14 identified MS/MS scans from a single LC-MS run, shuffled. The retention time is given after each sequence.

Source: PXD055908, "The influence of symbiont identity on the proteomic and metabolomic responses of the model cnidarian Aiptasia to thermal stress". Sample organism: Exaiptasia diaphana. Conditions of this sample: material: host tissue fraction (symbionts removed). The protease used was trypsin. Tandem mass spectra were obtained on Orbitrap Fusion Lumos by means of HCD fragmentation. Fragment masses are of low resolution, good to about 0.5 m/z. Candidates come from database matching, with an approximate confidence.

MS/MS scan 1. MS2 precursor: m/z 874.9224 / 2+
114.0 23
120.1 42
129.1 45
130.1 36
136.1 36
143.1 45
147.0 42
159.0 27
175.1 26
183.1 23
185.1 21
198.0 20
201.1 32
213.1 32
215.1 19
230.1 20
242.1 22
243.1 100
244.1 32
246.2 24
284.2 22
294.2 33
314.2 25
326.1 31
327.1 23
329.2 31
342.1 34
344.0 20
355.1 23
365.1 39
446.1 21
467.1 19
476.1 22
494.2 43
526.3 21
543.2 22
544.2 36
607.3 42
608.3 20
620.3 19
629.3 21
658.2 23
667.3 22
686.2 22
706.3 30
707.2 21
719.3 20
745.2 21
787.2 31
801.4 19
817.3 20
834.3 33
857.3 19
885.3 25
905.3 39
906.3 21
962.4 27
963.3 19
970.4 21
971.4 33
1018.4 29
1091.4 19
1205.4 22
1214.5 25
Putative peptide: [Acetyl]-AEVDSNEQQVLEAFK, confident
Peak annotations:
147.0,y1
294.2,y2
365.1,y3
494.2,y4
607.3,y5
706.3,y6
834.3,y7
962.4,y8
1091.4,y9
1205.4,y10
114.0,b1
243.1,b2
342.1,b3
544.2,b5
658.2,b6
787.2,b7
129.1,y1-H2O
476.1,y4-H2O
817.3,y7-NH3
215.1,a2
314.2,a3
120.1,immonium F
608.3,y5 M+1
963.3,y8 M+1
Eluted at 83.4 min

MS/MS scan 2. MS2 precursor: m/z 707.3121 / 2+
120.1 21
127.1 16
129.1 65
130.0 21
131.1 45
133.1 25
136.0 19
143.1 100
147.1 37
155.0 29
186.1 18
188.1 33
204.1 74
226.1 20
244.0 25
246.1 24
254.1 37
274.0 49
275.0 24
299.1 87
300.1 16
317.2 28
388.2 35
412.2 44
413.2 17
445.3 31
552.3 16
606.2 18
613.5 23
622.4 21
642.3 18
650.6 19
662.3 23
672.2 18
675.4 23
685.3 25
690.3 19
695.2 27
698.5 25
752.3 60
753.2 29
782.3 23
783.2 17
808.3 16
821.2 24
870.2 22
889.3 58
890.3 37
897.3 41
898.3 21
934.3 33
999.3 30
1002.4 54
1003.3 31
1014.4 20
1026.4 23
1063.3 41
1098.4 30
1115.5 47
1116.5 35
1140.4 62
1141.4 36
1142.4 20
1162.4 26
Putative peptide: IC[Carbamidomethyl]NEDSC[Carbamidomethyl]FAIGK, confident
Peak annotations:
147.1,y1
204.1,y2
317.2,y3
388.2,y4
695.2,y6
782.3,y7
897.3,y8
1140.4,y10
274.0,b2
129.1,y1-H2O
186.1,y2-H2O
299.1,y3-H2O
246.1,a2
1026.4,b8 or y9
698.5,p-H2O²⁺
120.1,immonium F
898.3,y8 M+1
1141.4,y10 M+1
Eluted at 44.6 min

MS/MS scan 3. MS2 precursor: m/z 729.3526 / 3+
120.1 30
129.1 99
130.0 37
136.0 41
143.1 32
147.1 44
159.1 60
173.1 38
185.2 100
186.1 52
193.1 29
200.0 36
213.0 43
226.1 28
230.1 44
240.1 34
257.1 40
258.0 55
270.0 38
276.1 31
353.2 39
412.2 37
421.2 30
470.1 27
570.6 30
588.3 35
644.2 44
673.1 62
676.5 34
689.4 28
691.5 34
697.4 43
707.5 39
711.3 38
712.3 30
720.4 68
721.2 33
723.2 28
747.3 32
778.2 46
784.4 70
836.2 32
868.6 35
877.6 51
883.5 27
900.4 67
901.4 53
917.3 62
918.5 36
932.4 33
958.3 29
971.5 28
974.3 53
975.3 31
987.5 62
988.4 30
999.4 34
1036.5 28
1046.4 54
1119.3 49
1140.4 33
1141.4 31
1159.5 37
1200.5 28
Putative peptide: LVGYWGQNGAGPAHGPANYEK, confident
Peak annotations:
147.1,y1
276.1,y2
778.2,y7
1140.4,y11
570.6,y11²⁺
784.4,y16²⁺
877.6,y17²⁺
987.5,y19²⁺
213.0,b2
270.0,b3
1046.4,b10
1200.5,b12
129.1,y1-H2O
421.2,y3-H2O
958.3,b9-NH3
185.2,a2
723.2,p-H2O³⁺
136.0,immonium Y
159.1,immonium W
Eluted at 49.3 min

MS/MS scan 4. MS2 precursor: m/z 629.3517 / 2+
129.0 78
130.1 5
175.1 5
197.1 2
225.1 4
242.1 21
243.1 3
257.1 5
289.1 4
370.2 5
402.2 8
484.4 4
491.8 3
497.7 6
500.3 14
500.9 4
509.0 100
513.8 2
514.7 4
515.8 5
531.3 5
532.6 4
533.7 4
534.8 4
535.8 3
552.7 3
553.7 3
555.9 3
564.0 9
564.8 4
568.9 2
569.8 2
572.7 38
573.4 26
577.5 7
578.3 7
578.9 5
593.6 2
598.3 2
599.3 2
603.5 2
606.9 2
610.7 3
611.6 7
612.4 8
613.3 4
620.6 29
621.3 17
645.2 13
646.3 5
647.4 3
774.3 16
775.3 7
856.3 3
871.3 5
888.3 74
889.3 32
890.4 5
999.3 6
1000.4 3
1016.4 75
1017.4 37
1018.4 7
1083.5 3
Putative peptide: LKKNENELNR, confident
Peak annotations:
175.1,y1
289.1,y2
402.2,y3
531.3,y4
645.2,y5
774.3,y6
888.3,y7
1016.4,y8
509.0,y8²⁺
572.7,y9²⁺
242.1,b2
370.2,b3
484.4,b4
613.3,b5
856.3,b7
1083.5,b9
871.3,y7-NH3
999.3,y8-NH3
225.1,b2-NH3
646.3,y5 M+1
775.3,y6 M+1
889.3,y7 M+1
1000.4,y8-NH3 M+1
1017.4,y8 M+1
Eluted at 12.9 min

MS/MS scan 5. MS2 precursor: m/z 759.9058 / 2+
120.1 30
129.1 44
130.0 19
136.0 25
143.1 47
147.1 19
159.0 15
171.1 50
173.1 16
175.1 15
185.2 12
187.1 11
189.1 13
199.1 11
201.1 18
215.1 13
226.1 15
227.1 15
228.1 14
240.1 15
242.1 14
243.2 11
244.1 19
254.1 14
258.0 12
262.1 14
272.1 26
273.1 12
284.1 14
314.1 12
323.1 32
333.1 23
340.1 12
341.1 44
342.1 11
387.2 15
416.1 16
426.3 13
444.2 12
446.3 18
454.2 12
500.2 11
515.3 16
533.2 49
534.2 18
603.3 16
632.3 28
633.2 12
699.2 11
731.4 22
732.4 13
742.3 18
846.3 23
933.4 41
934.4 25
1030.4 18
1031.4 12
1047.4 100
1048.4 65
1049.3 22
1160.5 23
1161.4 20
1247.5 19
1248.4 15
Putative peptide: GLTSINSDVVSLADK, confident
Peak annotations:
147.1,y1
262.1,y2
333.1,y3
446.3,y4
533.2,y5
632.3,y6
731.4,y7
846.3,y8
933.4,y9
1047.4,y10
1160.5,y11
1247.5,y12
171.1,b2
272.1,b3
129.1,y1-H2O
1030.4,y10-NH3
254.1,b3-H2O
341.1,b4-H2O
454.2,b5-H2O
143.1,a2
444.2,a5
244.1,a3 or y2-H2O
534.2,y5 M+1
633.2,y6 M+1
732.4,y7 M+1
934.4,y9 M+1
1031.4,y10-NH3 M+1
1048.4,y10 M+1
1161.4,y11 M+1
1248.4,y12 M+1
Eluted at 65.2 min

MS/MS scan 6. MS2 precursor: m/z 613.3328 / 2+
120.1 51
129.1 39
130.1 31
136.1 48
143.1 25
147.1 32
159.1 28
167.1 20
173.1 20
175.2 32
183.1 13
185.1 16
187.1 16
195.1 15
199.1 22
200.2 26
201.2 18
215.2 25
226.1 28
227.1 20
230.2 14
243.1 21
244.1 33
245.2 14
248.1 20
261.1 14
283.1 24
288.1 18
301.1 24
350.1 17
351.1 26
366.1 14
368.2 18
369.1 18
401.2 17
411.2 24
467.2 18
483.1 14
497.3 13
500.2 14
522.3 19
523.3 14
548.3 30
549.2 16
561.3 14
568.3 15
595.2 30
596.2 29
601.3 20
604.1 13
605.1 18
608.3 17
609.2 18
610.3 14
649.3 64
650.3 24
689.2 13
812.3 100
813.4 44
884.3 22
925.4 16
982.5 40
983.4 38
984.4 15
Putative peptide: ENGLYTFIIR, confident
Peak annotations:
175.2,y1
288.1,y2
401.2,y3
548.3,y4
649.3,y5
812.3,y6
925.4,y7
982.5,y8
244.1,b2
301.1,b3
226.1,b2-H2O
283.1,b3-H2O
120.1,immonium F
136.1,immonium Y
650.3,y5 M+1
813.4,y6 M+1
Eluted at 73.1 min

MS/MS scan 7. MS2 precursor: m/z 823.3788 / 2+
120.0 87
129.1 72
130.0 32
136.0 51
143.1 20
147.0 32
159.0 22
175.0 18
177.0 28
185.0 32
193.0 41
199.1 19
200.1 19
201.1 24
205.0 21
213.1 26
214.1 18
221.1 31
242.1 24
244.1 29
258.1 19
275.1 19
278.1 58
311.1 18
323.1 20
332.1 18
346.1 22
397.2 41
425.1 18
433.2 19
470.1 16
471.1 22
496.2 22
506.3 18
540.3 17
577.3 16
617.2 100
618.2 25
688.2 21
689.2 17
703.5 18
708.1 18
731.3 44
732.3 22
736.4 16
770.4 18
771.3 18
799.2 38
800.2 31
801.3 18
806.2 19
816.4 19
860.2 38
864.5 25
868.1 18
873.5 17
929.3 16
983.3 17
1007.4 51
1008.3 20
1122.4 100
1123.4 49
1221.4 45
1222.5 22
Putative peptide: GYGFVDFENPSSAQK, confident
Peak annotations:
147.0,y1
275.1,y2
346.1,y3
433.2,y4
617.2,y6
731.3,y7
860.2,y8
1007.4,y9
1122.4,y10
1221.4,y11
221.1,b2
278.1,b3
425.1,b4
129.1,y1-H2O
258.1,y2-NH3
506.3,b5-H2O
193.0,a2
397.2,a4
496.2,a5
120.0,immonium F
136.0,immonium Y
618.2,y6 M+1
732.3,y7 M+1
1008.3,y9 M+1
1123.4,y10 M+1
1222.5,y11 M+1
Eluted at 63.9 min

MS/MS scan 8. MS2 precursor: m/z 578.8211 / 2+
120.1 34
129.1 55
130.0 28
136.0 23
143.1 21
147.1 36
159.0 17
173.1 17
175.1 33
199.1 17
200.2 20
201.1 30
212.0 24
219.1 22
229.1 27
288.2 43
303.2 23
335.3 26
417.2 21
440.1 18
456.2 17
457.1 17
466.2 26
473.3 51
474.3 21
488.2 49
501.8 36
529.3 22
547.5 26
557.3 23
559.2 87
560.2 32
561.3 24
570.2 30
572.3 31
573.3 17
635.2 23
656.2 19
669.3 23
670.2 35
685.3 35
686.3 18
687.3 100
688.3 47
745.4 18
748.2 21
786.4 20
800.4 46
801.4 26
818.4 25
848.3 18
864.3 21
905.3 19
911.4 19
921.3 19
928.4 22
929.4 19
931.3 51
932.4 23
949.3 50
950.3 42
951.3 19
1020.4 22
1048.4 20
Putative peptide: NNQDLVGIGVK, confident
Peak annotations:
147.1,y1
303.2,y3
473.3,y5
572.3,y6
685.3,y7
800.4,y8
928.4,y9
911.4,b9
129.1,y1-H2O
212.0,b2-NH3
201.1,a2
229.1,b2 or y2-NH3
474.3,y5 M+1
686.3,y7 M+1
801.4,y8 M+1
Eluted at 44.6 min

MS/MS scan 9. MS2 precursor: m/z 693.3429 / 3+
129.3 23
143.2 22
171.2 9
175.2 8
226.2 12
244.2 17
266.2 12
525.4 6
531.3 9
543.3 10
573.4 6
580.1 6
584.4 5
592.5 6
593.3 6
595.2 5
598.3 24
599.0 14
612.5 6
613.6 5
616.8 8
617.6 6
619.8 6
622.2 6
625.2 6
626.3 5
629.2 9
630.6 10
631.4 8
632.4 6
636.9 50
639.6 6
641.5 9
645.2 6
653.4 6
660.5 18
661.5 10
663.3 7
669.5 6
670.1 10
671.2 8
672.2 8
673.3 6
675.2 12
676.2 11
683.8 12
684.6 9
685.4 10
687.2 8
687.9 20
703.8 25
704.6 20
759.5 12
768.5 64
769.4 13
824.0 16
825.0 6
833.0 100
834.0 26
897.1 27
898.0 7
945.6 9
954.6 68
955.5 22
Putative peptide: AVDKEESSSSQGQVDSLRR, confident
Peak annotations:
175.2,y1
531.3,y4
266.2,y4²⁺
573.4,y10²⁺
616.8,y11²⁺
660.5,y12²⁺
703.8,y13²⁺
768.5,y14²⁺
833.0,y15²⁺
897.1,y16²⁺
954.6,y17²⁺
636.9,y17³⁺
171.2,b2
543.3,b5
672.2,b6
824.0,y15-H2O²⁺
945.6,y17-H2O²⁺
525.4,b5-H2O
759.5,b7 or y14-H2O²⁺
Eluted at 23.1 min

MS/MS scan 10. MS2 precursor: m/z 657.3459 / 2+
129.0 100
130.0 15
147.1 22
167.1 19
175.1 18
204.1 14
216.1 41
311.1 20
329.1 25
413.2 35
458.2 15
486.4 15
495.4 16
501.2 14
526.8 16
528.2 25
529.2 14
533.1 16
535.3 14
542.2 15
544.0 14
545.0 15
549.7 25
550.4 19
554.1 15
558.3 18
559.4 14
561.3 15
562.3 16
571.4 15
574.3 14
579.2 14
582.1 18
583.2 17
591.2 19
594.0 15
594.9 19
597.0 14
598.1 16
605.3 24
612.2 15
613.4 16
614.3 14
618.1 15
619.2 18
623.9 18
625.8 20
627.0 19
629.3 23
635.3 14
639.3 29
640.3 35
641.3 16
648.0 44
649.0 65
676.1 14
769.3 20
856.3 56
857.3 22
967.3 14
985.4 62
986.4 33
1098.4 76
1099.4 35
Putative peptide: SKLESQLDHTR, confident
Peak annotations:
175.1,y1
413.2,y3
528.2,y4
641.3,y5
769.3,y6
856.3,y7
985.4,y8
1098.4,y9
549.7,y9²⁺
216.1,b2
329.1,b3
458.2,b4
311.1,b3-H2O
648.0,p-H2O²⁺
857.3,y7 M+1
986.4,y8 M+1
1099.4,y9 M+1
Eluted at 19.8 min

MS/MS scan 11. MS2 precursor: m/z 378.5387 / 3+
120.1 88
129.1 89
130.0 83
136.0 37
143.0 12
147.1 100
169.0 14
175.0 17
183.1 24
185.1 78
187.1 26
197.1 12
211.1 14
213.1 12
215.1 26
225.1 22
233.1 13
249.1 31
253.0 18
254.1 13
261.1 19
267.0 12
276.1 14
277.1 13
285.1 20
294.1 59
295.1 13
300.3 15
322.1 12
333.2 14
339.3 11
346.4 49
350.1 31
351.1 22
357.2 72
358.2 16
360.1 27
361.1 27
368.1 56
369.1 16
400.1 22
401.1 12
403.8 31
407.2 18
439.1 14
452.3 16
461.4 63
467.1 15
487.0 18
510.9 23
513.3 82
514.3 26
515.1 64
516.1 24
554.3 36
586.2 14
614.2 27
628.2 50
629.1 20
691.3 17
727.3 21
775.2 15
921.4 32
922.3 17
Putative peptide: LVDDHFLFK, confident
Peak annotations:
147.1,y1
294.1,y2
407.2,y3
554.3,y4
691.3,y5
346.4,y5²⁺
403.8,y6²⁺
921.4,y7
461.4,y7²⁺
510.9,y8²⁺
213.1,b2
727.3,b6
129.1,y1-H2O
276.1,y2-H2O
185.1,a2
120.1,immonium F
922.3,y7 M+1
Eluted at 57.3 min

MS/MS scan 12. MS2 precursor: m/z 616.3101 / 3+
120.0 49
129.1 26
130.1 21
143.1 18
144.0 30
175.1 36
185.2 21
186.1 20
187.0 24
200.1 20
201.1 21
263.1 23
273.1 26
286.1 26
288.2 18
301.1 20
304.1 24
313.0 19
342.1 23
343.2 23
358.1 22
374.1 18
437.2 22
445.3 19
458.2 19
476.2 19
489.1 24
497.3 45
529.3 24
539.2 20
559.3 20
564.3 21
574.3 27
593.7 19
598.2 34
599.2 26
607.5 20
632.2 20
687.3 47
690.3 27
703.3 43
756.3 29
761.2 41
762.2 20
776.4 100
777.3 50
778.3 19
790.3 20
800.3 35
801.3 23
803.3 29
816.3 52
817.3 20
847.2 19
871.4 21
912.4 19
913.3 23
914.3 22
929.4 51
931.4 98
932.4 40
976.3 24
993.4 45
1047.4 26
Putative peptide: RWDTC[Carbamidomethyl]AGEAILEAIGGK, confident
Peak annotations:
374.1,y4
445.3,y5
574.3,y6
687.3,y7
800.3,y8
871.4,y9
529.3,y11²⁺
458.2,b3
559.3,b4
790.3,b6
847.2,b7
976.3,b8
489.1,b8²⁺
1047.4,b9
187.0,y2-NH3
129.1,a1 or y1-H2O
801.3,y8 M+1
Eluted at 83.1 min

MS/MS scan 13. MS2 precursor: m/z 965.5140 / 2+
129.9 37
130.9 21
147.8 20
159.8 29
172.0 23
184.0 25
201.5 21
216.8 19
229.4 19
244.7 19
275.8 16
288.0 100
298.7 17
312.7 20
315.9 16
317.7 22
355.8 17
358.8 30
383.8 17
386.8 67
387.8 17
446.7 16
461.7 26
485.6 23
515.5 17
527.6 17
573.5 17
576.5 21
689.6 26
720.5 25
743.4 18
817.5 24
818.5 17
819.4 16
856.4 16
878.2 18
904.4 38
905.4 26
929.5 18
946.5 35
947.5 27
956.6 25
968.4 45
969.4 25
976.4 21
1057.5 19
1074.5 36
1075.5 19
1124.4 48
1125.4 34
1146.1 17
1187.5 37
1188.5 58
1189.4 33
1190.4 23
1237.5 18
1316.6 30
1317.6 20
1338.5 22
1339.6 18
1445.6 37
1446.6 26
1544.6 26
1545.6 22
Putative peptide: SAQVVEELQEQLDSVKK, confident
Peak annotations:
689.6,y6
817.5,y7
946.5,y8
1074.5,y9
1187.5,y10
1316.6,y11
1445.6,y12
1544.6,y13
743.4,b7
856.4,b8
929.5,y8-NH3
1057.5,y9-NH3
956.6,p-H2O²⁺
1075.5,y9 M+1
1317.6,y11 M+1
1446.6,y12 M+1
1545.6,y13 M+1
Eluted at 68.3 min

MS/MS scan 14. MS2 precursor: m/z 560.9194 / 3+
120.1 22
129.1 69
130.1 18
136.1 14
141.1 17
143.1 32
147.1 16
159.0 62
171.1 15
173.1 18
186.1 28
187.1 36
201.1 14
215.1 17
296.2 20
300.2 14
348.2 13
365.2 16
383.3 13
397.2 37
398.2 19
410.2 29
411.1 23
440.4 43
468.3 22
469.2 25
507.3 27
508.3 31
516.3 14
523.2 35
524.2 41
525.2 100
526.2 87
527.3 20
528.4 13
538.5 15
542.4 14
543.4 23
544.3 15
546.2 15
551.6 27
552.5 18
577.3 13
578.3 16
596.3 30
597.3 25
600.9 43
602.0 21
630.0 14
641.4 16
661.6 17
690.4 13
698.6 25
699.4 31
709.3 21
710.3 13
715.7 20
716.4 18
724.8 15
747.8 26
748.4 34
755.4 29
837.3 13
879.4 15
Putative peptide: DAGDGDVDVKVM[Oxidation]DGSGK, confident
Peak annotations:
147.1,y1
348.2,y4
709.3,y7
837.3,y8
747.8,y15²⁺
187.1,b2
129.1,y1-H2O
186.1,y2-H2O
600.9,b12-H2O²⁺
159.0,a2
Eluted at 30.1 min